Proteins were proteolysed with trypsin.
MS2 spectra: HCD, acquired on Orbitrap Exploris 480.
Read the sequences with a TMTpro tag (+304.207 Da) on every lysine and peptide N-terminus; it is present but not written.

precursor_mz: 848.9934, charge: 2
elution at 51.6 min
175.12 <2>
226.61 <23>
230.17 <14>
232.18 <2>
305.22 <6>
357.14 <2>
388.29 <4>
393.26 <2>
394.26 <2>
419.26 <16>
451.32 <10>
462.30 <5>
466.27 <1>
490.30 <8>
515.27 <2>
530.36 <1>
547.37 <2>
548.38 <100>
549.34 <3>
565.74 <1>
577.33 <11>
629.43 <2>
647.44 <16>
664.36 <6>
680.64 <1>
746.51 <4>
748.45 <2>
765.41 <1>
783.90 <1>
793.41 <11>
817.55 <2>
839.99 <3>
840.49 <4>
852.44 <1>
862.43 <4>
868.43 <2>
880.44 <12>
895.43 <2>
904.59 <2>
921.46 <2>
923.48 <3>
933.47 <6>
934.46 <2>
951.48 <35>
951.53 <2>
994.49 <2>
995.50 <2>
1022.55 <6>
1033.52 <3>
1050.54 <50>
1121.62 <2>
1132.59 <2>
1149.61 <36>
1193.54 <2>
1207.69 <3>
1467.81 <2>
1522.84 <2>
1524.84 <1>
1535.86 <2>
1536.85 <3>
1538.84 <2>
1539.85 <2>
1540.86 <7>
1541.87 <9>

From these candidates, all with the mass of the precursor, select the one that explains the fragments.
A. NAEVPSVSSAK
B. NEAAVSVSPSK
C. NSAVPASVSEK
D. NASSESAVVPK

Candidate D. Totals of matched b and y ions: 4 for A, 2 for B, 3 for C and 16 for D.

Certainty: 99%
Peak assignments:
548.38  y2
1050.54  b8
1149.61  b9
951.48  b7
647.44  y3
419.26  b1
880.44  b6
577.33  b3
793.41  b5
451.32  y1
490.30  b2
305.22  cleaved tag
933.47  b7-H2O
664.36  b4
1022.55  a8
462.30  a2
746.51  y4
840.49  p-NH3^2
862.43  b6-H2O
1033.52  b8-NH3
839.99  p-H2O^2
549.34  a3
923.48  a7
1207.69  y9
1121.62  a9
629.43  y3-H2O
817.55  y5
904.59  y6
1132.59  b9-NH3
765.41  a5
852.44  a6
530.36  y2-H2O